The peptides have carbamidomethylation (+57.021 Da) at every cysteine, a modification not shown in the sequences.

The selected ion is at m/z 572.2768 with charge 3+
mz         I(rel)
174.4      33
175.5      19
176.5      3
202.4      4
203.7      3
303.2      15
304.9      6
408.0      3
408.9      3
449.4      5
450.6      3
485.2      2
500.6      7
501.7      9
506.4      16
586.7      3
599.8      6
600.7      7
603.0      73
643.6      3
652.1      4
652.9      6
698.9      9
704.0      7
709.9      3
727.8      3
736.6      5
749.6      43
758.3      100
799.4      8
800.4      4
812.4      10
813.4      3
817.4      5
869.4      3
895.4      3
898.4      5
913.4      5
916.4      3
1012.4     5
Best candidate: SLPDRDDVNTPGSWR
How sure: 90%
Share of listed intensity explained: 32%; Cleavages seen: 5 of 14; Protein's organism: Drosophila melanogaster; Measured neutral mass: 1713.809 Da; Order not shown by the fragments: S1-L2, P3-D4, R5-D7, T10-R15
Marked peaks: b_9^2 506.4; y_11^2 652.1; y_13^2 758.3; b_7 799.4; y_7 817.4; b_8 898.4; y_8 916.4; b_9 1012.4

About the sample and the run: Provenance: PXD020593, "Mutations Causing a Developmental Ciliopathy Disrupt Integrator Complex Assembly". The study's record names Drosophila melanogaster and Homo sapiens. Proteolysis was carried out with trypsin. The instrument used was Orbitrap Fusion. Expect fragment mass errors of up to 0.5 m/z.